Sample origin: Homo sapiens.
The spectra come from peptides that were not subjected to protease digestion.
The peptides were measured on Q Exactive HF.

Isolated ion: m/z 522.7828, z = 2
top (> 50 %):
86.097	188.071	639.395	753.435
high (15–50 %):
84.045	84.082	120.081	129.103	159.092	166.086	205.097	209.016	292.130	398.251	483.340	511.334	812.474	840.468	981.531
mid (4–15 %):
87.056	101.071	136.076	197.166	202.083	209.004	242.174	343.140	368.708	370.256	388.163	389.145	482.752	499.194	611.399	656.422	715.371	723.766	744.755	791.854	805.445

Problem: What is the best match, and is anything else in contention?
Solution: GRAILQNSW - 0.99

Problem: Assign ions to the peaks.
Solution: 205.10 y1; 292.13 y2; 398.25 b4; 511.33 b5; 639.40 b6; 753.44 b7; 840.47 b8; 388.16 y3-18; 389.15 y3-17; 368.71 b7-17^2; 370.26 a4; 483.34 a5; 611.40 a6; 812.47 a8; 202.08 int. NS; 84.05 imm(Q-17); 86.10 imm(L/I); 87.06 imm(N); 101.07 imm(Q); 159.09 imm(W)